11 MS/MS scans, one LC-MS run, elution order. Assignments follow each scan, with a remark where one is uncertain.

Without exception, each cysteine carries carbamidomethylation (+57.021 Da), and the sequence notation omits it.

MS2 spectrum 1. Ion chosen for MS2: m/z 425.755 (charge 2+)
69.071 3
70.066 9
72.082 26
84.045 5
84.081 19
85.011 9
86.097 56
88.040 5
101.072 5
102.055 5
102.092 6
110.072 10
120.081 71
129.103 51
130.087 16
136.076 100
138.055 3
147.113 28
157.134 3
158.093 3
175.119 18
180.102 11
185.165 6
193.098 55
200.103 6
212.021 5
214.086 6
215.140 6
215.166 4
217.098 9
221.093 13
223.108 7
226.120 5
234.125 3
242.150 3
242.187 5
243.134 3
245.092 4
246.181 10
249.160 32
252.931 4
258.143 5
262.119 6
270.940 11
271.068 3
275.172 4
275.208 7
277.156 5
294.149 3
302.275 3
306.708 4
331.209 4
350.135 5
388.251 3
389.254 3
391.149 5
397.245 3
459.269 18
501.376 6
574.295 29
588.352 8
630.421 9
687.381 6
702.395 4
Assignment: GYELLKK
Est. probability: 70%
Fragment assignments:
69.071 3 unassigned
70.066 9 unassigned
72.082 26 unassigned
84.045 5 imm E-H2O
84.081 19 imm K-NH3
85.011 9 unassigned
86.097 56 imm L/I
88.040 5 unassigned
101.072 5 unassigned
102.055 5 imm E
102.092 6 unassigned
110.072 10 unassigned
120.081 71 unassigned
129.103 51 y(1)-H2O
130.087 16 y(1)-NH3
136.076 100 imm Y
138.055 3 unassigned
147.113 28 y(1)
157.134 3 unassigned
158.093 3 unassigned
175.119 18 unassigned
180.102 11 unassigned
185.165 6 unassigned
193.098 55 a(2)
200.103 6 unassigned
212.021 5 unassigned
214.086 6 unassigned
215.140 6 unassigned
215.166 4 unassigned
217.098 9 unassigned
221.093 13 b(2)
223.108 7 unassigned
226.120 5 unassigned
234.125 3 unassigned
242.150 3 unassigned
242.187 5 unassigned
243.134 3 unassigned
245.092 4 unassigned
246.181 10 unassigned
249.160 32 unassigned
252.931 4 unassigned
258.143 5 unassigned
262.119 6 unassigned
270.940 11 unassigned
271.068 3 unassigned
275.172 4 unassigned
275.208 7 y(2)
277.156 5 unassigned
294.149 3 unassigned
302.275 3 unassigned
306.708 4 y(5)-H2O++
331.209 4 unassigned
350.135 5 b(3)
388.251 3 unassigned
389.254 3 unassigned
391.149 5 unassigned
397.245 3 y(6)++
459.269 18 unassigned
501.376 6 y(4)
574.295 29 unassigned
588.352 8 unassigned
630.421 9 y(5)
687.381 6 unassigned
702.395 4 unassigned

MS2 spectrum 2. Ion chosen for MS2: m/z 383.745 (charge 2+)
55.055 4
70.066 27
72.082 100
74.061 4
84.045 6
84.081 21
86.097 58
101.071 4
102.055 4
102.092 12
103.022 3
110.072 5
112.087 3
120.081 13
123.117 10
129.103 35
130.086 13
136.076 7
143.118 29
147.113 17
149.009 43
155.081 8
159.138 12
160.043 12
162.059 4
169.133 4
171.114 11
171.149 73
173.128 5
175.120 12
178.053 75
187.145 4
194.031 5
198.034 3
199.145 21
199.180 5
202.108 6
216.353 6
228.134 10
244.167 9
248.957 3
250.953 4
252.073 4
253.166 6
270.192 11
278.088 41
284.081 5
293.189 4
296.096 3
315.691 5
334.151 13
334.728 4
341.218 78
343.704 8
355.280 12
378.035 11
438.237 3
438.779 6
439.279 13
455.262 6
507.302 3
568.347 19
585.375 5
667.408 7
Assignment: VVLNPPK
Est. probability: 95%
Fragment assignments:
55.055 4 unassigned
70.066 27 imm P
72.082 100 imm V
74.061 4 unassigned
84.045 6 unassigned
84.081 21 imm K-NH3
86.097 58 imm L/I
101.071 4 unassigned
102.055 4 unassigned
102.092 12 unassigned
103.022 3 unassigned
110.072 5 unassigned
112.087 3 unassigned
120.081 13 unassigned
123.117 10 unassigned
129.103 35 y(1)-H2O
130.086 13 y(1)-NH3
136.076 7 unassigned
143.118 29 unassigned
147.113 17 y(1)
149.009 43 unassigned
155.081 8 unassigned
159.138 12 unassigned
160.043 12 unassigned
162.059 4 unassigned
169.133 4 unassigned
171.114 11 unassigned
171.149 73 a(2)
173.128 5 unassigned
175.120 12 unassigned
178.053 75 unassigned
187.145 4 unassigned
194.031 5 unassigned
198.034 3 unassigned
199.145 21 b(2)
199.180 5 unassigned
202.108 6 unassigned
216.353 6 unassigned
228.134 10 y(4)++
244.167 9 y(2)
248.957 3 unassigned
250.953 4 unassigned
252.073 4 unassigned
253.166 6 unassigned
270.192 11 unassigned
278.088 41 unassigned
284.081 5 unassigned
293.189 4 unassigned
296.096 3 unassigned
315.691 5 unassigned
334.151 13 unassigned
334.728 4 unassigned
341.218 78 y(3)
343.704 8 unassigned
355.280 12 unassigned
378.035 11 unassigned
438.237 3 y(4)-NH3
438.779 6 unassigned
439.279 13 unassigned
455.262 6 y(4)
507.302 3 unassigned
568.347 19 y(5)
585.375 5 unassigned
667.408 7 y(6)

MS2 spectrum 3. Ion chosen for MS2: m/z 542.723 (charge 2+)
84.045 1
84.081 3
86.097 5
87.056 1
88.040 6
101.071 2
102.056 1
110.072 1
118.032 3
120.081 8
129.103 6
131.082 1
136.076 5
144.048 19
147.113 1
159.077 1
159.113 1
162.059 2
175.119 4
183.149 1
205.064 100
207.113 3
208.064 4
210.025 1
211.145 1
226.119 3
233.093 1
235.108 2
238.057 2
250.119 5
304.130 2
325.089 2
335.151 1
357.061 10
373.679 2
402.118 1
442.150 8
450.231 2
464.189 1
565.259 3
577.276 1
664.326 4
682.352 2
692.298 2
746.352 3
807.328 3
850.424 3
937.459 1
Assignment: NYDDLECR
Est. probability: 90%
Fragment assignments:
84.045 1 imm E-H2O
84.081 3 unassigned
86.097 5 imm L/I
87.056 1 a(1)
88.040 6 imm D
101.071 2 unassigned
102.056 1 imm E
110.072 1 unassigned
118.032 3 unassigned
120.081 8 unassigned
129.103 6 unassigned
131.082 1 unassigned
136.076 5 imm Y
144.048 19 unassigned
147.113 1 unassigned
159.077 1 unassigned
159.113 1 unassigned
162.059 2 unassigned
175.119 4 y(1)
183.149 1 unassigned
205.064 100 unassigned
207.113 3 unassigned
208.064 4 unassigned
210.025 1 unassigned
211.145 1 unassigned
226.119 3 unassigned
233.093 1 unassigned
235.108 2 unassigned
238.057 2 unassigned
250.119 5 a(2)
304.130 2 unassigned
325.089 2 unassigned
335.151 1 y(2)
357.061 10 unassigned
373.679 2 unassigned
402.118 1 unassigned
442.150 8 unassigned
450.231 2 unassigned
464.189 1 y(3)
565.259 3 unassigned
577.276 1 y(4)
664.326 4 unassigned
682.352 2 unassigned
692.298 2 y(5)
746.352 3 unassigned
807.328 3 y(6)
850.424 3 unassigned
937.459 1 unassigned
Likely co-fragmented peptide: FSSVVDSTSR (2+), giving 235.11 [b(2)], 450.23 [y(4)], 565.26 [y(5)], 664.33 [y(6)], 850.42 [y(8)], 937.46 [y(9)]

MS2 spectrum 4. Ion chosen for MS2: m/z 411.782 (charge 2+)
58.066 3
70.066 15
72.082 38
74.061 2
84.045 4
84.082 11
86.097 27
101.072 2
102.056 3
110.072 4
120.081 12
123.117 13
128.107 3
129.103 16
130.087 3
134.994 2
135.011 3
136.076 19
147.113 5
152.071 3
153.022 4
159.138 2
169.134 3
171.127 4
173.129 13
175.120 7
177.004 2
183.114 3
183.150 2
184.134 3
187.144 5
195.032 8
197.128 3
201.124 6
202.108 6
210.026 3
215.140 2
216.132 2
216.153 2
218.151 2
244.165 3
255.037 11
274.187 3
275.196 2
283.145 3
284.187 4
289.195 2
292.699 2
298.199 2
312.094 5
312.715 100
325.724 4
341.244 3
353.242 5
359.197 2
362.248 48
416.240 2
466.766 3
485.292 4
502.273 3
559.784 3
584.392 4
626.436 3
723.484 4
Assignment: none found

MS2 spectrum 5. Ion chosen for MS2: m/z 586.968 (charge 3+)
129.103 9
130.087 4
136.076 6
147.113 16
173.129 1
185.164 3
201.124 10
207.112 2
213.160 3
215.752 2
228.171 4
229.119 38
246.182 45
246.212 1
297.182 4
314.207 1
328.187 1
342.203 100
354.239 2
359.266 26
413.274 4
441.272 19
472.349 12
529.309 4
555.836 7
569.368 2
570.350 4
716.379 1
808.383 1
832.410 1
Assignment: unassigned

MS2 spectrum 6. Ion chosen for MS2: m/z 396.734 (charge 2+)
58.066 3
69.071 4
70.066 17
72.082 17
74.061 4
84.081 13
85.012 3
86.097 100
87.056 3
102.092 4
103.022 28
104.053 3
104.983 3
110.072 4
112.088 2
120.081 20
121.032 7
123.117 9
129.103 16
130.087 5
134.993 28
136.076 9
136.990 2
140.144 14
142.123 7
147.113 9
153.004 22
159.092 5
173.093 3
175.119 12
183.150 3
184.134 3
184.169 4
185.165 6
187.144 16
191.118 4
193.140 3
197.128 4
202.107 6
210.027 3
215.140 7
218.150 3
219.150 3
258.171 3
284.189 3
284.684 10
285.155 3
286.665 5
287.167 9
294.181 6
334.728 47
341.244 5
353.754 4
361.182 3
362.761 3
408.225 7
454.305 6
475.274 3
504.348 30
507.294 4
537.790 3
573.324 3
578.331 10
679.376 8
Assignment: no reliable match

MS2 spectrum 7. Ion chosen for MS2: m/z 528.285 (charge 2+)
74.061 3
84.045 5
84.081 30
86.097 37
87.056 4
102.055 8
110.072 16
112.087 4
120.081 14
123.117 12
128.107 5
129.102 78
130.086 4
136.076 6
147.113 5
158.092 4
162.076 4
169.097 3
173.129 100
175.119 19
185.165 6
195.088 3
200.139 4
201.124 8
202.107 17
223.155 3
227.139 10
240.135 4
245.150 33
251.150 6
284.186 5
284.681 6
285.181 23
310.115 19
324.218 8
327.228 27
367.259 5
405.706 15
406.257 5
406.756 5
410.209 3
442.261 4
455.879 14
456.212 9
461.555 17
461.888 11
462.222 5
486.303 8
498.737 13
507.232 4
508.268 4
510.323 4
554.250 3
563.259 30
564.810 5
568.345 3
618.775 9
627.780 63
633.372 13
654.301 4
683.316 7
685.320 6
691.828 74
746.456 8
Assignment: DGHIFPTLR
Est. probability: 80%
Fragment assignments:
74.061 3 imm T
84.045 5 unassigned
84.081 30 unassigned
86.097 37 imm L/I
87.056 4 unassigned
102.055 8 unassigned
110.072 16 imm H
112.087 4 imm R-NH3
120.081 14 imm F
123.117 12 unassigned
128.107 5 unassigned
129.102 78 unassigned
130.086 4 unassigned
136.076 6 unassigned
147.113 5 unassigned
158.092 4 y(1)-NH3
162.076 4 unassigned
169.097 3 unassigned
173.129 100 unassigned
175.119 19 y(1)
185.165 6 unassigned
195.088 3 unassigned
200.139 4 unassigned
201.124 8 unassigned
202.107 17 unassigned
223.155 3 unassigned
227.139 10 unassigned
240.135 4 unassigned
245.150 33 unassigned
251.150 6 unassigned
284.186 5 unassigned
284.681 6 unassigned
285.181 23 unassigned
310.115 19 b(3)
324.218 8 unassigned
327.228 27 unassigned
367.259 5 unassigned
405.706 15 unassigned
406.257 5 unassigned
406.756 5 unassigned
410.209 3 unassigned
442.261 4 y(7)++
455.879 14 unassigned
456.212 9 unassigned
461.555 17 unassigned
461.888 11 unassigned
462.222 5 unassigned
486.303 8 y(4)
498.737 13 unassigned
507.232 4 unassigned
508.268 4 unassigned
510.323 4 unassigned
554.250 3 unassigned
563.259 30 unassigned
564.810 5 unassigned
568.345 3 unassigned
618.775 9 unassigned
627.780 63 unassigned
633.372 13 y(5)
654.301 4 unassigned
683.316 7 unassigned
685.320 6 unassigned
691.828 74 unassigned
746.456 8 y(6)

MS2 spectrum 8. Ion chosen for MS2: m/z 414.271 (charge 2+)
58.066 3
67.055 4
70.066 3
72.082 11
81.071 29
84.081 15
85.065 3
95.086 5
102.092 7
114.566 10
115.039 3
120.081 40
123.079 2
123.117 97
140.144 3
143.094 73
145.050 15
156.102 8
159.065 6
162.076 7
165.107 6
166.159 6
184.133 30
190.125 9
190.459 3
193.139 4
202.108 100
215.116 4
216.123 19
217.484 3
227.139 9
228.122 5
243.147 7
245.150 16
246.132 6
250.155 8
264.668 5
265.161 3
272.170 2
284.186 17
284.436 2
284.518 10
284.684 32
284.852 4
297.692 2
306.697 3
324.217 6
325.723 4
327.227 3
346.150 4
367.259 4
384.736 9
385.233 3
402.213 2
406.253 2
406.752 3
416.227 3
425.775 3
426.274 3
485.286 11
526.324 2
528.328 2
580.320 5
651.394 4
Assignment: not identified

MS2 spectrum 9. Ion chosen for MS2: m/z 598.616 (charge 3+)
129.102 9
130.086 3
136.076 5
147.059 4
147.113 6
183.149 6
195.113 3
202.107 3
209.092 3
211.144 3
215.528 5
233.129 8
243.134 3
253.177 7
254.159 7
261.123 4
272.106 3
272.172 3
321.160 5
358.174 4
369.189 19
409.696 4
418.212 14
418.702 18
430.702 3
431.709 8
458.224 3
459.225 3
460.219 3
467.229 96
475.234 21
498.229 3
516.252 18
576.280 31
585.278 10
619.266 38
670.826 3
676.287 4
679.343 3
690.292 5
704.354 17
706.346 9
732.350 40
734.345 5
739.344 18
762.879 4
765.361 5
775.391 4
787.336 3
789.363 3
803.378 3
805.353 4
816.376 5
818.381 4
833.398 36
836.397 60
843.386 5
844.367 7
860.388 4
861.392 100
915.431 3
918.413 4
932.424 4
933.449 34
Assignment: unknown

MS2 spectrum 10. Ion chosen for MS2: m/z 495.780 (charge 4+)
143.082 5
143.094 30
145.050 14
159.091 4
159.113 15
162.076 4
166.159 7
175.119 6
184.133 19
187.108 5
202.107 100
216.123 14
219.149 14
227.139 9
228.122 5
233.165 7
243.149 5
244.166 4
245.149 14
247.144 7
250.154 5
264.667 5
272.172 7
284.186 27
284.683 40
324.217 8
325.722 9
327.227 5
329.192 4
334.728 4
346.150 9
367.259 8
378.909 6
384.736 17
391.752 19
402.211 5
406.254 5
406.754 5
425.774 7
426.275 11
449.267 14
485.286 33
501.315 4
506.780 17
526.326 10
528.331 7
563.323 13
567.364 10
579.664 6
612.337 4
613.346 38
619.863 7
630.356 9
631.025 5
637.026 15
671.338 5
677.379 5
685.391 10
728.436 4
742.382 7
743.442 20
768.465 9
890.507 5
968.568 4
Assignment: VGLGR[+14.0157]ALTADDVGAPRELR
Est. probability: 50%
Fragment assignments:
143.082 5 unassigned
143.094 30 unassigned
145.050 14 unassigned
159.091 4 unassigned
159.113 15 unassigned
162.076 4 unassigned
166.159 7 unassigned
175.119 6 y(1)
184.133 19 unassigned
187.108 5 unassigned
202.107 100 unassigned
216.123 14 unassigned
219.149 14 unassigned
227.139 9 unassigned
228.122 5 unassigned
233.165 7 unassigned
243.149 5 unassigned
244.166 4 unassigned
245.149 14 unassigned
247.144 7 unassigned
250.154 5 unassigned
264.667 5 unassigned
272.172 7 unassigned
284.186 27 unassigned
284.683 40 b(6)++
324.217 8 unassigned
325.722 9 unassigned
327.227 5 unassigned
329.192 4 unassigned
334.728 4 unassigned
346.150 9 unassigned
367.259 8 unassigned
378.909 6 unassigned
384.736 17 unassigned
391.752 19 b(8)++
402.211 5 unassigned
406.254 5 unassigned
406.754 5 unassigned
425.774 7 unassigned
426.275 11 unassigned
449.267 14 y(8)++
485.286 33 unassigned
501.315 4 unassigned
506.780 17 y(9)++
526.326 10 unassigned
528.331 7 unassigned
563.323 13 unassigned
567.364 10 unassigned
579.664 6 unassigned
612.337 4 unassigned
613.346 38 unassigned
619.863 7 unassigned
630.356 9 unassigned
631.025 5 unassigned
637.026 15 unassigned
671.338 5 unassigned
677.379 5 unassigned
685.391 10 unassigned
728.436 4 unassigned
742.382 7 y(14)++
743.442 20 unassigned
768.465 9 unassigned
890.507 5 unassigned
968.568 4 b(10)

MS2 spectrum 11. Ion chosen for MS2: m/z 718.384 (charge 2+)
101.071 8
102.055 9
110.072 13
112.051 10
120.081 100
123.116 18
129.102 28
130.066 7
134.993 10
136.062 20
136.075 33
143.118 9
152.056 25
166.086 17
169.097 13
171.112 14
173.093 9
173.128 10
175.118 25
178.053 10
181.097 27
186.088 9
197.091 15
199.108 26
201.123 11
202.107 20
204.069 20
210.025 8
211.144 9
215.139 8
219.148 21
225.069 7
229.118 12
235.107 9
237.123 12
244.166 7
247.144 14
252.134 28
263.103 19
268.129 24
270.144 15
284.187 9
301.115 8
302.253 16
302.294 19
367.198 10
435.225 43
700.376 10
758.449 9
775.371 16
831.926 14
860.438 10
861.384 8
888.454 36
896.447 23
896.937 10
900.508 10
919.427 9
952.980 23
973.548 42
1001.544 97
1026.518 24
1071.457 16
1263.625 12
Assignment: not identified

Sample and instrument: The sample is from Ectocarpus siliculosus. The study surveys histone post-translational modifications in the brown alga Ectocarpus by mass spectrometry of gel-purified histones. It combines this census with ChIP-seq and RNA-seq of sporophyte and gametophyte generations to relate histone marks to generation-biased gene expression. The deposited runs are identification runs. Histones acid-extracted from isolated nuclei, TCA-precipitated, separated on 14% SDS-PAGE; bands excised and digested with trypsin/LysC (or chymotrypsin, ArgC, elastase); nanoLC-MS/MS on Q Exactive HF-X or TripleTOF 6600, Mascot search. Conditions of this sample: strain: Ec32; material: histones from isolated nuclei; extract: acid-extracted histones, SDS-PAGE gel band, protease digest. The protease here was trypsin. Precursors were fragmented using HCD; instrument: Q Exactive HF-X.